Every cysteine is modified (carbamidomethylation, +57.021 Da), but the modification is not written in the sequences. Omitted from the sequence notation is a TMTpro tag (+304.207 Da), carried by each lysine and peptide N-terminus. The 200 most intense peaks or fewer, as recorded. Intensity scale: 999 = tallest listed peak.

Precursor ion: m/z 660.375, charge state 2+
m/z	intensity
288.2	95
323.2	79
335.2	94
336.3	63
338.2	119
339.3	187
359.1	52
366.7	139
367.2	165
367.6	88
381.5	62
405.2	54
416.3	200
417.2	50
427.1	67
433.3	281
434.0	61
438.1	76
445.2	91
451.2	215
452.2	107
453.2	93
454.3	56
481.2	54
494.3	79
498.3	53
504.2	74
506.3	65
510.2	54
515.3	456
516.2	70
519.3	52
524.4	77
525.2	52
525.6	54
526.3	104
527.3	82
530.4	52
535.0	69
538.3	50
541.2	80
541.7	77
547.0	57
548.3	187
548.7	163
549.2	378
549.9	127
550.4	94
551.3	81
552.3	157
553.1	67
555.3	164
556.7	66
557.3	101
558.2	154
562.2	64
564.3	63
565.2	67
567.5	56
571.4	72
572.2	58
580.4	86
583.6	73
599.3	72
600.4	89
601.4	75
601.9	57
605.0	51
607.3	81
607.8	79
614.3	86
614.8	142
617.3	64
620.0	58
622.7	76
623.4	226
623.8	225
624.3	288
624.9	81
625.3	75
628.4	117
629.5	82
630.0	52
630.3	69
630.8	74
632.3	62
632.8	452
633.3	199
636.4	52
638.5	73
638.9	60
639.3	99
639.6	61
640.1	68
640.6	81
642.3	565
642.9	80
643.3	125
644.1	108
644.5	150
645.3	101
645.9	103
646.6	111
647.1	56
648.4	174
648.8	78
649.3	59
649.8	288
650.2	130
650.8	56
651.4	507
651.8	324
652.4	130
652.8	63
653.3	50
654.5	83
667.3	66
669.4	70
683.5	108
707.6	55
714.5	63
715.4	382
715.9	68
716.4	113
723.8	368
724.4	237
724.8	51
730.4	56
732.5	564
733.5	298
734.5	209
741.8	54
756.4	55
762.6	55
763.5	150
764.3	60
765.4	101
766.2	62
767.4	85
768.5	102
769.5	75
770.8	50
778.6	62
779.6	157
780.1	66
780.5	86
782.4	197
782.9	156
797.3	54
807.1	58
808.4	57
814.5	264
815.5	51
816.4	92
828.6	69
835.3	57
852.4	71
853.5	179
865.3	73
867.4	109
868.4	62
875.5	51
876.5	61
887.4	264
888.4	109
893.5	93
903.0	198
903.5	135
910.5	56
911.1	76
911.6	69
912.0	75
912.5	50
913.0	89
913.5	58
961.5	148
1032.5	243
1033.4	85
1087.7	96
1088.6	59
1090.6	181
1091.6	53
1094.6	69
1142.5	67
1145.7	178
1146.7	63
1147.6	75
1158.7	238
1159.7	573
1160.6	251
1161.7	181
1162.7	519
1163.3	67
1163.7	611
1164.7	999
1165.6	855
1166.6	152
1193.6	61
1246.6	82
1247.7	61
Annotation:
  288.2 y2 +LR
  506.3 y4 +FA
  669.4 y5 +Y
  335.2 y5^2
  816.4 y6 +F
  887.4 y7 +A
  433.3 b1 +Q
  504.2 b2 +A
  814.5 b4 +FY
  961.5 b5 +F
  1032.5 b6 +A
  1145.7 b7 +L
  405.2 a1
  623.4 a3
  651.8 p-H2O^2
  815.5 b4 iso1
  888.4 y7 iso1
  1033.4 b6 iso1
  1146.7 b7 iso1
Match: QAFYFALR
Conf.: 0.90
Modified residues: only the fixed ones; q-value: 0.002; From protein: Structural maintenance of chromosomes protein 4 (SMC4, Q9NTJ3); Protein positions: 706-713; Protein's organism: Homo sapiens; Observed mass: 1318.735 Da

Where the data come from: The sample analysed here came from Homo sapiens. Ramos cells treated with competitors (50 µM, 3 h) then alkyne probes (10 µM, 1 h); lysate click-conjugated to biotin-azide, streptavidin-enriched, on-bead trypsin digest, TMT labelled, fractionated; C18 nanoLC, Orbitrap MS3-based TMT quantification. Recorded for this sample: strain: Ramos; material: cells; extract: streptavidin enrichment of probe-labelled proteins (protein-directed ABPP); method: TMT multiplex, MS3, Orbitrap; multiplexed conditions: DMSO or competitors FWG-1A, FWG-1B, FWG-2A, FWG-2B (50 µM, 3 h) followed by alkyne probes FWG-3A, FWG-3B, FWG-4A, FWG-4B (10 µM, 1 h); fraction: 01. Digestion protease: trypsin. The data were collected using CID fragmentation. The fragment scans are low resolution (about ±0.5 m/z).